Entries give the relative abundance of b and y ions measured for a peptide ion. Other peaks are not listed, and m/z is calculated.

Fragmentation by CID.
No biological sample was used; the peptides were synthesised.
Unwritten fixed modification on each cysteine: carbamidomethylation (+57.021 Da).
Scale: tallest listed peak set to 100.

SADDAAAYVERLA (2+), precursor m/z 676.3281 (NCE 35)
mass_to_charge 203.139 height 2 ann y2
mass_to_charge 274.103 height 1 ann b3
mass_to_charge 359.240 height 8 ann y3
mass_to_charge 375.711 height 1 ann y6++
mass_to_charge 389.130 height 2 ann b4
mass_to_charge 411.229 height 1 ann y7++
mass_to_charge 460.167 height 5 ann b5
mass_to_charge 482.267 height 1 ann y9++
mass_to_charge 488.283 height 18 ann y4
mass_to_charge 531.205 height 9 ann b6
mass_to_charge 539.780 height 4 ann y10++
mass_to_charge 575.262 height 100 ann b11++
mass_to_charge 587.351 height 26 ann y5
mass_to_charge 597.293 height 1 ann y11++
mass_to_charge 602.242 height 14 ann b7
mass_to_charge 631.804 height 37 ann b12++
mass_to_charge 750.414 height 31 ann y6
mass_to_charge 765.305 height 12 ann b8
mass_to_charge 821.452 height 24 ann y7
mass_to_charge 864.373 height 9 ann b9
mass_to_charge 892.489 height 15 ann y8
mass_to_charge 963.526 height 3 ann y9
mass_to_charge 993.416 height 7 ann b10
mass_to_charge 1078.553 height 2 ann y10
mass_to_charge 1149.517 height 16 ann b11
mass_to_charge 1193.580 height 1 ann y11
mass_to_charge 1262.601 height 1 ann b12

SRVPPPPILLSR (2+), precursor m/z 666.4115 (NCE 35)
mass_to_charge 244.140 height 30 ann b2
mass_to_charge 262.151 height 1 ann y2
mass_to_charge 317.687 height 6 ann b6++
mass_to_charge 343.209 height 18 ann b3
mass_to_charge 349.732 height 2 ann y6++
mass_to_charge 366.214 height 8 ann b7++
mass_to_charge 375.235 height 1 ann y3
mass_to_charge 398.258 height 14 ann y7++
mass_to_charge 422.756 height 7 ann b8++
mass_to_charge 440.262 height 1 ann b4
mass_to_charge 446.784 height 10 ann y8++
mass_to_charge 479.298 height 8 ann b9++
mass_to_charge 488.319 height 3 ann y4
mass_to_charge 495.311 height 34 ann y9++
mass_to_charge 535.840 height 2 ann b10++
mass_to_charge 537.314 height 2 ann b5
mass_to_charge 544.845 height 1 ann y10++
mass_to_charge 579.356 height 2 ann b11++
mass_to_charge 601.403 height 2 ann y5
mass_to_charge 622.896 height 4 ann y11++
mass_to_charge 634.367 height 9 ann b6
mass_to_charge 698.456 height 4 ann y6
mass_to_charge 731.420 height 1 ann b7
mass_to_charge 795.509 height 11 ann y7
mass_to_charge 844.504 height 14 ann b8
mass_to_charge 892.561 height 14 ann y8
mass_to_charge 957.588 height 10 ann b9
mass_to_charge 989.614 height 100 ann y9
mass_to_charge 1070.672 height 7 ann b10
mass_to_charge 1088.683 height 42 ann y10
mass_to_charge 1157.704 height 9 ann b11

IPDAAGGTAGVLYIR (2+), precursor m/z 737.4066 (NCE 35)
mass_to_charge 211.144 height 1 ann b2
mass_to_charge 288.203 height 3 ann y2
mass_to_charge 326.171 height 5 ann b3
mass_to_charge 396.242 height 1 ann y7++
mass_to_charge 397.208 height 7 ann b4
mass_to_charge 451.266 height 13 ann y3
mass_to_charge 468.245 height 10 ann b5
mass_to_charge 475.277 height 1 ann y9++
mass_to_charge 525.267 height 4 ann b6
mass_to_charge 539.306 height 1 ann y11++
mass_to_charge 564.350 height 20 ann y4
mass_to_charge 582.288 height 3 ann b7
mass_to_charge 632.338 height 1 ann y13++
mass_to_charge 663.419 height 5 ann y5
mass_to_charge 680.865 height 100 ann y14++
mass_to_charge 683.336 height 4 ann b8
mass_to_charge 720.440 height 31 ann y6
mass_to_charge 754.373 height 4 ann b9
mass_to_charge 791.477 height 24 ann y7
mass_to_charge 811.394 height 1 ann b10
mass_to_charge 892.525 height 19 ann y8
mass_to_charge 910.463 height 8 ann b11
mass_to_charge 949.547 height 24 ann y9
mass_to_charge 1006.568 height 77 ann y10
mass_to_charge 1023.547 height 6 ann b12
mass_to_charge 1077.605 height 35 ann y11
mass_to_charge 1148.642 height 13 ann y12
mass_to_charge 1186.610 height 3 ann b13
mass_to_charge 1263.669 height 16 ann y13
mass_to_charge 1299.694 height 4 ann b14
mass_to_charge 1360.722 height 2 ann y14

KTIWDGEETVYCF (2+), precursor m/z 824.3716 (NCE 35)
mass_to_charge 326.117 height 27 ann y2
mass_to_charge 343.234 height 3 ann b3
mass_to_charge 351.184 height 1 ann b6++
mass_to_charge 480.227 height 1 ann b8++
mass_to_charge 489.180 height 40 ann y3
mass_to_charge 529.313 height 5 ann b4
mass_to_charge 580.285 height 3 ann b10++
mass_to_charge 588.249 height 5 ann y4
mass_to_charge 644.340 height 12 ann b5
mass_to_charge 661.817 height 10 ann b11++
mass_to_charge 689.296 height 9 ann y5
mass_to_charge 701.362 height 2 ann b6
mass_to_charge 741.832 height 55 ann b12++
mass_to_charge 818.339 height 1 ann y6
mass_to_charge 830.404 height 2 ann b7
mass_to_charge 947.382 height 2 ann y7
mass_to_charge 959.447 height 12 ann b8
mass_to_charge 1004.403 height 7 ann y8
mass_to_charge 1060.495 height 11 ann b9
mass_to_charge 1119.430 height 5 ann y9
mass_to_charge 1159.563 height 100 ann b10
mass_to_charge 1305.509 height 9 ann y10
mass_to_charge 1322.626 height 60 ann b11
mass_to_charge 1418.593 height 1 ann y11
mass_to_charge 1482.657 height 1 ann b12
mass_to_charge 1519.641 height 1 ann y12

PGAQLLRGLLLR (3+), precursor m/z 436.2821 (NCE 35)
mass_to_charge 155.081 height 4 ann b2
mass_to_charge 175.119 height 3 ann y1
mass_to_charge 201.147 height 1 ann y3++
mass_to_charge 226.119 height 2 ann b3
mass_to_charge 257.689 height 1 ann y4++
mass_to_charge 288.203 height 1 ann y2
mass_to_charge 354.177 height 2 ann b4
mass_to_charge 364.250 height 3 ann y6++
mass_to_charge 368.727 height 3 ann b7++
mass_to_charge 397.238 height 1 ann b8++
mass_to_charge 401.287 height 2 ann y3
mass_to_charge 420.793 height 7 ann y7++
mass_to_charge 453.780 height 2 ann b9++
mass_to_charge 467.261 height 2 ann b5
mass_to_charge 477.335 height 12 ann y8++
mass_to_charge 510.322 height 3 ann b10++
mass_to_charge 514.371 height 1 ann y4
mass_to_charge 541.364 height 9 ann y9++
mass_to_charge 566.864 height 1 ann b11++
mass_to_charge 571.393 height 4 ann y5
mass_to_charge 576.882 height 27 ann y10++
mass_to_charge 580.345 height 1 ann b6
mass_to_charge 605.393 height 100 ann y11++
mass_to_charge 727.494 height 1 ann y6
mass_to_charge 736.446 height 1 ann b7
mass_to_charge 793.468 height 1 ann b8
mass_to_charge 906.552 height 1 ann b9
mass_to_charge 1019.636 height 1 ann b10
mass_to_charge 1132.720 height 1 ann b11

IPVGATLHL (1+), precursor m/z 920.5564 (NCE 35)
mass_to_charge 269.161 height 6 ann y2
mass_to_charge 310.213 height 1 ann b3
mass_to_charge 367.234 height 1 ann b4
mass_to_charge 382.245 height 4 ann y3
mass_to_charge 438.271 height 5 ann b5
mass_to_charge 483.293 height 7 ann y4
mass_to_charge 539.319 height 22 ann b6
mass_to_charge 554.330 height 3 ann y5
mass_to_charge 611.351 height 39 ann y6
mass_to_charge 652.403 height 26 ann b7
mass_to_charge 710.420 height 14 ann y7
mass_to_charge 789.462 height 100 ann b8
mass_to_charge 807.472 height 43 ann y8

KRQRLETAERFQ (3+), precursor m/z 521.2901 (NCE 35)
mass_to_charge 147.076 height 2 ann y1
mass_to_charge 207.135 height 1 ann b3++
mass_to_charge 285.185 height 21 ann b4++
mass_to_charge 285.203 height 21 ann b2
mass_to_charge 290.148 height 1 ann y4++
mass_to_charge 294.145 height 8 ann y2
mass_to_charge 325.666 height 2 ann y5++
mass_to_charge 341.727 height 5 ann b5++
mass_to_charge 376.190 height 4 ann y6++
mass_to_charge 406.248 height 53 ann b6++
mass_to_charge 413.262 height 8 ann b3
mass_to_charge 440.712 height 4 ann y7++
mass_to_charge 450.246 height 17 ann y3
mass_to_charge 456.772 height 9 ann b7++
mass_to_charge 492.291 height 10 ann b8++
mass_to_charge 497.254 height 7 ann y8++
mass_to_charge 556.812 height 33 ann b9++
mass_to_charge 569.363 height 23 ann b4
mass_to_charge 575.304 height 11 ann y9++
mass_to_charge 579.289 height 13 ann y4
mass_to_charge 634.863 height 7 ann b10++
mass_to_charge 639.333 height 48 ann y10++
mass_to_charge 650.326 height 27 ann y5
mass_to_charge 682.447 height 3 ann b5
mass_to_charge 708.397 height 100 ann b11++
mass_to_charge 717.384 height 31 ann y11++
mass_to_charge 751.373 height 49 ann y6
mass_to_charge 811.490 height 1 ann b6
mass_to_charge 880.416 height 6 ann y7
mass_to_charge 912.537 height 1 ann b7
mass_to_charge 993.500 height 10 ann y8
mass_to_charge 1112.617 height 1 ann b9
mass_to_charge 1149.601 height 1 ann y9
mass_to_charge 1268.718 height 1 ann b10

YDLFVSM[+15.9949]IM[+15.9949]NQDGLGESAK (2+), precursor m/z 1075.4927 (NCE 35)
mass_to_charge 305.182 height 2 ann y3
mass_to_charge 392.182 height 4 ann b3
mass_to_charge 434.225 height 3 ann y4
mass_to_charge 491.246 height 30 ann y5
mass_to_charge 539.250 height 6 ann b4
mass_to_charge 604.330 height 3 ann y6
mass_to_charge 638.318 height 15 ann b5
mass_to_charge 639.803 height 3 ann y12++
mass_to_charge 661.352 height 27 ann y7
mass_to_charge 713.321 height 1 ann y13++
mass_to_charge 725.350 height 4 ann b6
mass_to_charge 776.378 height 25 ann y8
mass_to_charge 806.371 height 6 ann y15++
mass_to_charge 872.386 height 12 ann b7
mass_to_charge 879.906 height 16 ann y16++
mass_to_charge 904.437 height 17 ann y9
mass_to_charge 936.448 height 14 ann y17++
mass_to_charge 985.470 height 15 ann b8
mass_to_charge 993.961 height 3 ann y18++
mass_to_charge 1018.480 height 33 ann y10
mass_to_charge 1132.505 height 9 ann b9
mass_to_charge 1165.515 height 41 ann y11
mass_to_charge 1246.548 height 9 ann b10
mass_to_charge 1278.599 height 26 ann y12
mass_to_charge 1374.607 height 11 ann b11
mass_to_charge 1425.635 height 20 ann y13
mass_to_charge 1489.634 height 18 ann b12
mass_to_charge 1512.667 height 100 ann y14
mass_to_charge 1546.655 height 3 ann b13
mass_to_charge 1611.735 height 17 ann y15
mass_to_charge 1659.739 height 19 ann b14
mass_to_charge 1716.761 height 4 ann b15
mass_to_charge 1758.804 height 1 ann y16
mass_to_charge 1845.803 height 11 ann b16
mass_to_charge 1932.835 height 3 ann b17
mass_to_charge 1986.915 height 2 ann y18

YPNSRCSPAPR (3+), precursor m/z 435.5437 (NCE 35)
mass_to_charge 172.108 height 1 ann y3++
mass_to_charge 175.119 height 1 ann y1
mass_to_charge 220.634 height 2 ann y4++
mass_to_charge 261.123 height 4 ann b2
mass_to_charge 264.150 height 1 ann y5++
mass_to_charge 272.172 height 2 ann y2
mass_to_charge 309.653 height 1 ann b5++
mass_to_charge 343.209 height 4 ann y3
mass_to_charge 344.166 height 1 ann y6++
mass_to_charge 375.166 height 6 ann b3
mass_to_charge 389.669 height 2 ann b6++
mass_to_charge 422.216 height 2 ann y7++
mass_to_charge 440.262 height 9 ann y4
mass_to_charge 462.198 height 1 ann b4
mass_to_charge 465.732 height 9 ann y8++
mass_to_charge 517.230 height 1 ann b9++
mass_to_charge 522.754 height 42 ann y9++
mass_to_charge 527.294 height 2 ann y5
mass_to_charge 565.756 height 1 ann b10++
mass_to_charge 571.280 height 100 ann y10++
mass_to_charge 618.299 height 1 ann b5
mass_to_charge 687.324 height 1 ann y6
mass_to_charge 778.330 height 1 ann b6
mass_to_charge 843.425 height 1 ann y7
mass_to_charge 865.362 height 1 ann b7
mass_to_charge 930.457 height 1 ann y8
mass_to_charge 1033.452 height 1 ann b9